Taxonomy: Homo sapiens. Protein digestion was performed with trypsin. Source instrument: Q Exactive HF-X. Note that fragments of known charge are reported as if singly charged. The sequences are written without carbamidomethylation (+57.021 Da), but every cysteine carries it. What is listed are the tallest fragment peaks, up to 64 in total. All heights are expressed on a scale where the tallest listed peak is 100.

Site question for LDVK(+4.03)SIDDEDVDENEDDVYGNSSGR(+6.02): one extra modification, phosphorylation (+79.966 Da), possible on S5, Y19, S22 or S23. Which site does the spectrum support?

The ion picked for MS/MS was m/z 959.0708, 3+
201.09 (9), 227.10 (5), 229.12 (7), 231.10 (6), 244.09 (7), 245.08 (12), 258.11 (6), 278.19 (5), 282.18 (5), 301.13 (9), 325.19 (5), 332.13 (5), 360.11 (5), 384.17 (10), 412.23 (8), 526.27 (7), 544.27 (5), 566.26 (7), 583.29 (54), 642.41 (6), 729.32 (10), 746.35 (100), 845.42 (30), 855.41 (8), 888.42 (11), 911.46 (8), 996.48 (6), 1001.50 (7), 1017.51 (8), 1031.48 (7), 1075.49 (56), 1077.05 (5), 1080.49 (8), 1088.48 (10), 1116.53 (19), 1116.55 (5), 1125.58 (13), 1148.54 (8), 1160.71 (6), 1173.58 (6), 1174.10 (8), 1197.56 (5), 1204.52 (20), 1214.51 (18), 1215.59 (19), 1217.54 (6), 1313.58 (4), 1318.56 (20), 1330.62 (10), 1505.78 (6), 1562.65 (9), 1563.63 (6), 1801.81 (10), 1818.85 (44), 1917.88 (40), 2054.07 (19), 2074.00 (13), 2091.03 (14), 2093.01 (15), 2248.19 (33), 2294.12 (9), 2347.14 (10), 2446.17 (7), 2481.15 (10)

The site is S5, and the peptide is written LDVK(+4.03)S(+79.97)IDDEDVDENEDDVYGNSSGR(+6.02). The ion evidence from y7 at 746.35, y8 at 845.42 and y10 at 1075.49 matches a modified S5 and not a modification on Y19. The signal assigned to y6 at 583.29, y7 at 746.35 and y10 at 1075.49 is compatible with S5 and not with S22. Checked against y6 at 583.29, y7 at 746.35 and y10 at 1075.49: S5 fits, no fit for S23.

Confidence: almost certain, 99%
Matched peaks:
  229.12 b2
  244.09 internal-EN
  245.08 internal-DE
  325.19 y3
  360.11 internal-DDE
  412.23 y4
  526.27 y5
  566.26 y6-NH3
  583.29 y6
  642.41 b6-H3PO4
  729.32 y7-NH3
  746.35 y7
  845.42 y8
  855.41 b7
  1001.50 b9-H3PO4
  1075.49 y10
  1116.53 b10-H3PO4
  1204.52 y11
  1214.51 b10
  1313.58 b11
  1318.56 y12
  1330.62 b12-H3PO4
  1562.65 y14